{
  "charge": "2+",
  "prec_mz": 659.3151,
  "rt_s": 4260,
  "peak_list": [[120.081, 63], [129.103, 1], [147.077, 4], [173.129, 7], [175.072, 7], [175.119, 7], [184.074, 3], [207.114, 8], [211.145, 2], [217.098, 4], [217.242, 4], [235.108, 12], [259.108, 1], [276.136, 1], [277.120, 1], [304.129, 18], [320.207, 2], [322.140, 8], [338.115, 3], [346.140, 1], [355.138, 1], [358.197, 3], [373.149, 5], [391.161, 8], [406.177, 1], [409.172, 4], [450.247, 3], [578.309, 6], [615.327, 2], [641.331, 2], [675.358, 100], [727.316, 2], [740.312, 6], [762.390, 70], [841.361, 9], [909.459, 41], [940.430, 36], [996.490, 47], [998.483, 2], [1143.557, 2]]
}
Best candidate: SSFSFSPGAGAFR (confidence 99%)
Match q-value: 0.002; Organism: Homo sapiens
Assignments: {"675.36": "y7", "762.39": "y8", "120.08": "imm. F", "996.49": "y10", "909.46": "y9", "304.13": "b3-H2O", "235.11": "int. SF", "207.11": "int. SF-CO", "322.14": "b3", "391.16": "b4-H2O", "175.07": "b2", "175.12": "y1", "578.31": "y6", "217.10": "int. SF-H2O", "147.08": "a2", "409.17": "b4", "450.25": "y4", "1143.56": "y11", "276.14": "int. GAF"}

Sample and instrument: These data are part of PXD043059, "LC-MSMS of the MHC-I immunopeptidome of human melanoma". Sample source (organism): Homo sapiens. Take into account that no protease digestion was applied to these peptides. Acquisition was done on orbitrap.